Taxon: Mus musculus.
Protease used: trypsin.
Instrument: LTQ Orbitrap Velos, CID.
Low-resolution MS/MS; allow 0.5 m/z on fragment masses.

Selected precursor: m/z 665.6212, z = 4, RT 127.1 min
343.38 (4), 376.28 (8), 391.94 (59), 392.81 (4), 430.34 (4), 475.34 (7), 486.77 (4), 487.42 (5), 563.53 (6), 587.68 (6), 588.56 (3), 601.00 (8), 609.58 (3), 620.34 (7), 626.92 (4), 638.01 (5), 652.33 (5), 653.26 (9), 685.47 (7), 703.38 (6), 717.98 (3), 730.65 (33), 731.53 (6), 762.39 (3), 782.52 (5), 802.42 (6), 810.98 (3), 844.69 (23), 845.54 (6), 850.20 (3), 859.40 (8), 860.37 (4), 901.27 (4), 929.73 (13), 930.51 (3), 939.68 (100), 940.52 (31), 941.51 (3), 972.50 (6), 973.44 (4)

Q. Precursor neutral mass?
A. Using (m/z − 1.00728) × 4, the mass is 2658.456 Da.

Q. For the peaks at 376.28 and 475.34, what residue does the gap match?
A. The two peaks differ by 99.06; this matches valine (V), residue mass 99.07.

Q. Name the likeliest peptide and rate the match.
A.
1) [TMT6plex]-LGDGMVGLC[Nethylmaleimide]PLAHMQPPLVK[TMT6plex] - 99%

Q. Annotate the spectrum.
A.
ion	m/z
y1+	376.28
y5++	391.94
y2+	475.34
y13+++ or b9++	601.00
y15+++	653.26
y4+	685.47
b5+	703.38
y11++	730.65
y5+	782.52
b6+	802.42
y12++	844.69
b7+	859.40
b7+ isotope	860.37
y14++	929.73
b15++	939.68
b8+	972.50
b8+ isotope	973.44

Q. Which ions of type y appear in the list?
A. y1, y2, y4, y5, y11, y12, y14 and y15.